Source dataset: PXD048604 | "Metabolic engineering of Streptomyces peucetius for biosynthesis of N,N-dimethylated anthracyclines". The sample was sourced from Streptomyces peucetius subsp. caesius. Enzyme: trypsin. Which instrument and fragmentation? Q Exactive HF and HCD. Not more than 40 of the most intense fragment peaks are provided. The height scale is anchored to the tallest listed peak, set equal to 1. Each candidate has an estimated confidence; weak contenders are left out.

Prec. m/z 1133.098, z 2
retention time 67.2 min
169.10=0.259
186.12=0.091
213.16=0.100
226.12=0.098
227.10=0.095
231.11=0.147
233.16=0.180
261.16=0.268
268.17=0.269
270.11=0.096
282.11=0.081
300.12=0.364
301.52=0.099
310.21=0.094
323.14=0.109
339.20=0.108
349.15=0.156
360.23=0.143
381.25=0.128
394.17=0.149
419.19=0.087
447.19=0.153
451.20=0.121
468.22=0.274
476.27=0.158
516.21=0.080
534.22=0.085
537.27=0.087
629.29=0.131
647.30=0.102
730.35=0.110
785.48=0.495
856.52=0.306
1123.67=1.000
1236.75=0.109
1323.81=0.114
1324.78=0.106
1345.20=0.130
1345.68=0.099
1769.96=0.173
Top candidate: AGYGFPSDFSLPAVAPLVSELK
Certainty: strong, 90%
Also possible: n/a
Mods: none
Explained intensity: 56%
Backbone bonds with an ion: 8 of 21
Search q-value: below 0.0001
Neutral mass: 2264.181 Da
Order not fixed by the main ion series: A1-G4, P6-F9, P12-V14, P16-V18, S19-K22
Matched peaks: 268.17 [int. PAV], 282.11 [int. PSD-H2O], 300.12 [int. PSD], 310.21 [int. PLV], 339.20 [int. PAVA], 349.15 [b4], 381.25 [int. LPAV], 447.19 [int. FPSD], 476.27 [y4], 534.22 [int. PSDFS], 647.30 [int. PSDFSL], 785.48 [y7], 856.52 [y8], 1123.67 [y11], 1236.75 [y12], 1323.81 [y13], 1769.96 [y17]